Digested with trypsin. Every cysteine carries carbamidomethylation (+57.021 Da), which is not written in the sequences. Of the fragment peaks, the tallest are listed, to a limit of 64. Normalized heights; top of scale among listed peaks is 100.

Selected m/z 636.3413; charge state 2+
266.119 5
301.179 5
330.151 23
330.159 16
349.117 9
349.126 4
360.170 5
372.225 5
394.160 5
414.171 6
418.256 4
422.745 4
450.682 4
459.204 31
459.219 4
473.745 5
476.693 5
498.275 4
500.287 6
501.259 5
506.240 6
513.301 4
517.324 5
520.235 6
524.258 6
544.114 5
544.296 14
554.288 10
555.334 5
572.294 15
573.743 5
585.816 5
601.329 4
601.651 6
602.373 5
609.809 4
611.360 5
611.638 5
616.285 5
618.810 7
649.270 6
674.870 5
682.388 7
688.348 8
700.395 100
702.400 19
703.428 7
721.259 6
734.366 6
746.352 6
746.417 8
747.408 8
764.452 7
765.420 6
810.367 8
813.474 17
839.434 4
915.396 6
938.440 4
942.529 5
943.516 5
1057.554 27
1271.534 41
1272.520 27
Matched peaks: y4 at 418.256 | y7 +PNA at 700.395 | y8 +I at 813.474 | y9 +E at 942.529 | y10 +D at 1057.554 | y11^2 +L at 585.816 | b3 +TLD at 330.159 | b4 +E at 459.204 | b5 +I at 572.294 | y7-H2O at 682.388 | b5-H2O at 554.288 | a5 at 544.296
Candidate sequences:
#1 TLDEIPNAITGK: 0.90
Modifications: none; Elemental formula: C55H94N14O20; Intensity explained: 40%; Cleavages seen: 6 of 11; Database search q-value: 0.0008; Cleavage: one end was not made by the enzyme